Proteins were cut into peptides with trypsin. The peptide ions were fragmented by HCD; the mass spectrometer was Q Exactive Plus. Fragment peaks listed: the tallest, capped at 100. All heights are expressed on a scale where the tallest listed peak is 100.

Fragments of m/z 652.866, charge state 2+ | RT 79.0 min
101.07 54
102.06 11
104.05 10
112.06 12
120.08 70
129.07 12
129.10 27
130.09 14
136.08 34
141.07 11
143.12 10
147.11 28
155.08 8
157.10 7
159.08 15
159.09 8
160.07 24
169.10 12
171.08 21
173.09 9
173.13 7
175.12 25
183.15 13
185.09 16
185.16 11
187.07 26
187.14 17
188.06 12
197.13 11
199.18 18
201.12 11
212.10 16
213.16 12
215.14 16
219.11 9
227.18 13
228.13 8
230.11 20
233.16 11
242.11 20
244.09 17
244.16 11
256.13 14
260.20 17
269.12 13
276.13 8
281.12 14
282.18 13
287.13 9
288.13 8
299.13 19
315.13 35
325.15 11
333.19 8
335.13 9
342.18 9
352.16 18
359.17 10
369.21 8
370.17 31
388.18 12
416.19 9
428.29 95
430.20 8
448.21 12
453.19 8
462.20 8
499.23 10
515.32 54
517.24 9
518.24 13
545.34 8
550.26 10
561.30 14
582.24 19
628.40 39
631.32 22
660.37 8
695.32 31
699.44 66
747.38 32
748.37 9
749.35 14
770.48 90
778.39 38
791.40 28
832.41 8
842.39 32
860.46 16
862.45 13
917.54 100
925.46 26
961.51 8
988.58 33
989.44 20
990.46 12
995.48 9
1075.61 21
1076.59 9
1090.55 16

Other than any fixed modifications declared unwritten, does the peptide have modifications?
The answer is no.

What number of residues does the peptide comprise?
Number of residues: 14.

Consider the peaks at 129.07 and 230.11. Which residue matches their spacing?
gap=101.04; residue=threonine (T); residue mass=101.05

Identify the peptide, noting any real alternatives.
GATSAFAALSPALK
Certainty: confident

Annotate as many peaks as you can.
101.07 a2, 120.08 F immonium, 129.07 b2, 129.10 y1-H2O, 130.09 y1-NH3, 141.07 internal SA-H2O, 147.11 y1, 155.08 internal AT-H2O, 157.10 internal SP-CO, 159.08 internal SA, 169.10 internal PA, 173.09 internal AT, 173.13 internal LS-CO, 185.09 internal SP, 201.12 internal LS, 212.10 b3-H2O, 219.11 internal AF, 230.11 b3, 256.13 internal SPA, 260.20 y2, 282.18 internal PAL, 299.13 b4-H2O, 369.21 internal ALSP, 370.17 b5-H2O, 388.18 b5, 428.29 y4, 515.32 y5, 517.24 b6-H2O, 628.40 y6, 699.44 y7, 770.48 y8, 917.54 y9, 988.58 y10, 1075.61 y11

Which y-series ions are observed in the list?
y1, y2, y4, y5, y6, y7, y8, y9, y10 and y11.

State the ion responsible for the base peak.
m/z 917.54 = y9; the last 9 residues (FAALSPALK), charge 1+.

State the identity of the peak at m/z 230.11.
m/z 230.11 = b3; the first 3 residues (GAT), charge 1+.